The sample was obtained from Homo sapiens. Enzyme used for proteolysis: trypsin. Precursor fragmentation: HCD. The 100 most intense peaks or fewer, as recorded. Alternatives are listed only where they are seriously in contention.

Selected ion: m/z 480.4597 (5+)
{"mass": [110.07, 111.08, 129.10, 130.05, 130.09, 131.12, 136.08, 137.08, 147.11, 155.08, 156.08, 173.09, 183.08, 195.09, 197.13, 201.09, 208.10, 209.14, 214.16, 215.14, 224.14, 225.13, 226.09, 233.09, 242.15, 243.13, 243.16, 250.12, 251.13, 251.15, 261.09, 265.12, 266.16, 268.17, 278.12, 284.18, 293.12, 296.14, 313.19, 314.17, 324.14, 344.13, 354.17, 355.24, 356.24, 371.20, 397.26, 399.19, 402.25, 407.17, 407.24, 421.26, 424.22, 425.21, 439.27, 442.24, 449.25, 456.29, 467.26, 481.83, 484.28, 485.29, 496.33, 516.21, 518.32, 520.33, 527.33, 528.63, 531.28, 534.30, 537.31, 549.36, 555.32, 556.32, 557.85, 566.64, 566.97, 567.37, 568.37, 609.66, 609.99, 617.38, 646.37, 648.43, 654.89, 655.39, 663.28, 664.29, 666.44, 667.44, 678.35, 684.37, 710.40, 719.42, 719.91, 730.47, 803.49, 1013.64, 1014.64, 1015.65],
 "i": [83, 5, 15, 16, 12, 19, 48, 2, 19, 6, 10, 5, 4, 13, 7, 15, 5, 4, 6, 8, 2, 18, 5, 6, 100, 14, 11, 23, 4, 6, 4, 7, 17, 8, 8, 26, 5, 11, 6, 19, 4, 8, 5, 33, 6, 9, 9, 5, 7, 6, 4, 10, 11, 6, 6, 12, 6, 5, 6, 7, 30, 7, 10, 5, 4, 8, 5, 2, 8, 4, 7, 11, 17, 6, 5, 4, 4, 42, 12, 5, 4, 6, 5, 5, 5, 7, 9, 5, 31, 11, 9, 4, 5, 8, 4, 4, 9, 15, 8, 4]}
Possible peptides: {"LQLEAENYEGHTPLHVAVIHK": "confident"}
Elemental formula: C108H168N30O32; Calculated monoisotopic mass: 2397.2441 Da; Precursor mass error: +7.5 ppm; Backbone bonds with an ion: 16 of 20; Source protein: NF-kappa-B inhibitor beta (NFKBIB, Q15653); Location: 198-218; Taxon: Homo sapiens; Measured neutral mass: 2397.262 Da; Residues the ladder does not order: L1-Q2, E6-N7, G10-H11, P13-L14
What each peak is: [(110.07, "immonium H"), (111.08, "immonium H isotope"), (129.10, "y1-H2O"), (130.09, "y1-NH3"), (136.08, "immonium Y"), (137.08, "immonium Y isotope"), (147.11, "y1"), (173.09, "internal EA-CO"), (183.08, "internal EA-H2O"), (195.09, "internal GH"), (201.09, "internal EA"), (214.16, "a2"), (215.14, "internal LE-CO"), (224.14, "b2-H2O"), (225.13, "b2-NH3"), (242.15, "b2"), (243.13, "internal LE"), (243.16, "b2 isotope"), (250.12, "internal NY-CO"), (251.13, "internal NY-CO isotope"), (251.15, "internal LH"), (265.12, "internal YE-CO"), (266.16, "y2-H2O"), (278.12, "internal NY"), (284.18, "y2"), (293.12, "internal YE"), (296.14, "internal GHT"), (314.17, "internal LEA"), (324.14, "internal EGH"), (355.24, "b3"), (356.24, "b3 isotope"), (371.20, "internal QLE"), (397.26, "y3"), (402.25, "y7²⁺"), (407.24, "internal HVAV"), (421.26, "internal LHVA"), (442.24, "internal QLEA"), (456.29, "a4"), (467.26, "b4-NH3"), (484.28, "b4"), (485.29, "b4 isotope"), (496.33, "y4"), (518.32, "internal PLHVA"), (527.33, "a5"), (534.30, "y14³⁺"), (537.31, "b5-H2O"), (555.32, "b5"), (556.32, "b5 isotope"), (557.85, "y10²⁺"), (567.37, "y5"), (568.37, "y5 isotope"), (617.38, "internal PLHVAV"), (646.37, "y12-NH3²⁺"), (654.89, "y12²⁺"), (655.39, "y12²⁺ isotope"), (666.44, "y6"), (667.44, "y6 isotope"), (710.40, "y13-H2O²⁺"), (719.42, "y13²⁺"), (719.91, "y13²⁺ isotope"), (803.49, "y7"), (1013.64, "y9"), (1014.64, "y9 isotope"), (1015.65, "y9 2nd isotope")]